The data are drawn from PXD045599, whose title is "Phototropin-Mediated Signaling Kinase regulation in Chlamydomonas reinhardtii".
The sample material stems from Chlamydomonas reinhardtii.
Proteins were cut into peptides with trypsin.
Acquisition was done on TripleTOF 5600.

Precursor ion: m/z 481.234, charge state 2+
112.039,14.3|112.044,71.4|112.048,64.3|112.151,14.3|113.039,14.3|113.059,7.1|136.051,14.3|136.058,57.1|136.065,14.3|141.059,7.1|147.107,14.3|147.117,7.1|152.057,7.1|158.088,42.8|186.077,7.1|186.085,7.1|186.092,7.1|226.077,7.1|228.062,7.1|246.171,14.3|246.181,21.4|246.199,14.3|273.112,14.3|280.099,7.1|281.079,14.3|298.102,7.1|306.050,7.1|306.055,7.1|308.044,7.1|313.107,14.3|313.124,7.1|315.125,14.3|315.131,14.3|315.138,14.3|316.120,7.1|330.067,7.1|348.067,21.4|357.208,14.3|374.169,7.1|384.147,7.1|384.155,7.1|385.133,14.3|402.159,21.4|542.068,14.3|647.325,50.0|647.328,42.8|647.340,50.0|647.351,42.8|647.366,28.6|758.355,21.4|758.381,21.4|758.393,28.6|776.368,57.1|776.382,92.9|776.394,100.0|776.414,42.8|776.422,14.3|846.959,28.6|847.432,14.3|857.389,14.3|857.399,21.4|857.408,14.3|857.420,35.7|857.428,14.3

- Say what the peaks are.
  [(246.18, "y2 +VK"), (647.34, "y6"), (776.38, "y7 +E"), (847.43, "y8 +A"), (186.09, "b2 +NA"), (315.13, "b3 +E"), (402.16, "b4 +S"), (357.21, "y3-H2O"), (758.36, "y7-H2O"), (298.10, "b3-NH3"), (384.16, "b4-H2O"), (385.13, "b4-NH3"), (374.17, "a4")]

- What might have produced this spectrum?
  NAESNAEVK [very high, 98%]

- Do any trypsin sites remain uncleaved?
  None.

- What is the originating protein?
  Uncharacterized protein (CHLRE_13g568900v5, A8HS59), residues 99 to 107.